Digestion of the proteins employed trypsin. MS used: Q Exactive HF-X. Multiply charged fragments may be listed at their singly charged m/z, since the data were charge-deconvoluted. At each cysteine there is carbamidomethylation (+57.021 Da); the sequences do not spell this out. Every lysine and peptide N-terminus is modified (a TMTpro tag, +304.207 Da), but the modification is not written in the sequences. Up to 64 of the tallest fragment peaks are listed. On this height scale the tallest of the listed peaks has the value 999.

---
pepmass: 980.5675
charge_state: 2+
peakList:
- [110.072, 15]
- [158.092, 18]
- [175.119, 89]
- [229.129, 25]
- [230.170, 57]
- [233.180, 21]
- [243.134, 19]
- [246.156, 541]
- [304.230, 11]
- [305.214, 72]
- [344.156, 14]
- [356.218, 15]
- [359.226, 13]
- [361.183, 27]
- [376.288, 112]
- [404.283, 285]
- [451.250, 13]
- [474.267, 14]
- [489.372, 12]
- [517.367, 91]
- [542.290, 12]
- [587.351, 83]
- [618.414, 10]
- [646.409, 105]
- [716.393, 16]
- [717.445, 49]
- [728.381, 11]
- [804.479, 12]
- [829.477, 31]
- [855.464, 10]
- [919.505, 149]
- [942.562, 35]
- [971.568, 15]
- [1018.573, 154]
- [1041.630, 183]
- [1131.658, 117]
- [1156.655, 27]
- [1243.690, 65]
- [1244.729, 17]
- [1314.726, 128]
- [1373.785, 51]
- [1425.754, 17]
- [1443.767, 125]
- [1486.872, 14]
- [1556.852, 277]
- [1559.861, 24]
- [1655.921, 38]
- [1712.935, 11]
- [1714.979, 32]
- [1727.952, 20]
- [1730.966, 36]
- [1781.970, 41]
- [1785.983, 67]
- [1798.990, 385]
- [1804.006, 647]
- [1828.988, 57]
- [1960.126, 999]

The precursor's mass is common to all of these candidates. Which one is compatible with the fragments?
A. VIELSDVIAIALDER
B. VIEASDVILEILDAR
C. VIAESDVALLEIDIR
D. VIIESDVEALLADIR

B
The matched b and y ions number 10 for A, 25 for B, 14 for C and 10 for D.

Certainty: 0.99
Peak assignments: 175.119 is y1, 246.156 is y2, 361.183 is y3, 474.267 is y4, 587.351 is y5, 716.393 is y6, 829.477 is y7, 942.562 is y8, 1041.630 is y9, 1156.655 is y10, 1243.690 is y11, 1314.726 is y12, 1443.767 is y13, 1556.852 is y14, 404.283 is b1, 517.367 is b2, 646.409 is b3, 717.445 is b4, 804.479 is b5, 919.505 is b6, 1018.573 is b7, 1131.658 is b8, 1373.785 is b10, 1486.872 is b11, 1714.979 is b13, 158.092 is y1-NH3, 229.129 is y2-NH3, 344.156 is y3-NH3, 1425.754 is y13-H2O, 376.288 is a1, 489.372 is a2, 618.414 is a3, 971.568 is p-H2O²⁺, 1960.126 is p, 243.134 is int(IE), 356.218 is int(ILE), 305.214 is whole tag